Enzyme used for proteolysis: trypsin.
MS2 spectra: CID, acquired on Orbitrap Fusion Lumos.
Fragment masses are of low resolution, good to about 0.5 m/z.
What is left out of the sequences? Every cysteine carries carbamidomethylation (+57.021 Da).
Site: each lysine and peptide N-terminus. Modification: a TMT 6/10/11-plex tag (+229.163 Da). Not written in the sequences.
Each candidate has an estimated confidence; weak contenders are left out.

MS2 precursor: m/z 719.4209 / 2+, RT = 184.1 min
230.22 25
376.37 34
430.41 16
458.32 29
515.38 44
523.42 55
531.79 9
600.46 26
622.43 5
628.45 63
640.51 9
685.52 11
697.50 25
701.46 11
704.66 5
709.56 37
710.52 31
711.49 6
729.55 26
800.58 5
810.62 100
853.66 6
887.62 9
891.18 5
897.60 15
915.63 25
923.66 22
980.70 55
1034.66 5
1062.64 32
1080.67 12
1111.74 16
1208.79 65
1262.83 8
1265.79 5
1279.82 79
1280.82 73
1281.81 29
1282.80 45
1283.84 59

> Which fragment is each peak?
810.62 y4, 628.45 b4, 980.70 y6, 523.42 y2, 515.38 b3, 709.56 y3, 376.37 y1, 1062.64 b7, 458.32 b2, 600.46 a4, 729.55 b5, 915.63 b6, 923.66 y5, 430.41 a2, 1111.74 y7, 897.60 b6-H2O, 701.46 a5, 887.62 a6, 1034.66 a7

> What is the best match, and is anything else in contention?
  PMGITWFK (0.99)

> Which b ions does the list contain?
b2, b3, b4, b5, b6 and b7.

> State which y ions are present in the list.
y1, y2, y3, y4, y5, y6 and y7.